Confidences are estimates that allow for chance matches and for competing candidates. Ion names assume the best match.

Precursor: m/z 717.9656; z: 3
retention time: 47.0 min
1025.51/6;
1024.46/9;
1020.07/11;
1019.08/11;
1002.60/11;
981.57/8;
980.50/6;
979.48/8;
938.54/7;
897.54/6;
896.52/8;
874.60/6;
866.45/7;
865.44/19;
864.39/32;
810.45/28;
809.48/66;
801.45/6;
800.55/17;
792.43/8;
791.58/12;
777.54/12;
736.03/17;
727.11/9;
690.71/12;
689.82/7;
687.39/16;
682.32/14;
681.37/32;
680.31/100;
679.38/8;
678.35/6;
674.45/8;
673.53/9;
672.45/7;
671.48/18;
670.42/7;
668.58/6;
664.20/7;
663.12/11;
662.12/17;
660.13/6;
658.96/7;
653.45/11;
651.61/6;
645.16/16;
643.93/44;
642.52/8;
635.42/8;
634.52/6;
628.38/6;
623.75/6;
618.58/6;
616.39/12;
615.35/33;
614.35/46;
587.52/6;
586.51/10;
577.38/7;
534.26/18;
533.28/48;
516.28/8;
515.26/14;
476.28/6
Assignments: y4+ 533.28, y5+ 680.31, y7+ 981.57, y17++ 1020.07, b6+ 653.45, b8+ 809.48, b9+ 896.52, b10+ 1024.46, b11++ 586.51, b12++ 643.93, y4-H2O+ 515.26, y4+ M+1 534.26, y5+ M+1 681.37, b10+ M+1 1025.51
Peptide call: IGETHDGVSQM[Oxidation]DWM[Oxidation]EQEK (0.90)
Calculated monoisotopic mass: 2150.8885 Da
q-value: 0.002
Protein: Elongation factor G (fusA, Q601W8)
Position in protein: 40-57
Species: Mesomycoplasma hyopneumoniae
Residues the ladder does not order: G2-D6, G7-V8, E15-K18

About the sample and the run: The study's record names Mesomycoplasma hyopneumoniae 232 and Mycoplasma feriruminatoris. Sample conditions: strain: 232; material: cells; medium: Hayflick medium without glucose with 0.5% sodium pyruvate; time: 48 h growth. The digestion used trypsin. The instrument in this experiment was LTQ Orbitrap Velos; ions were fragmented by CID. Expect fragment mass errors of up to 0.5 m/z.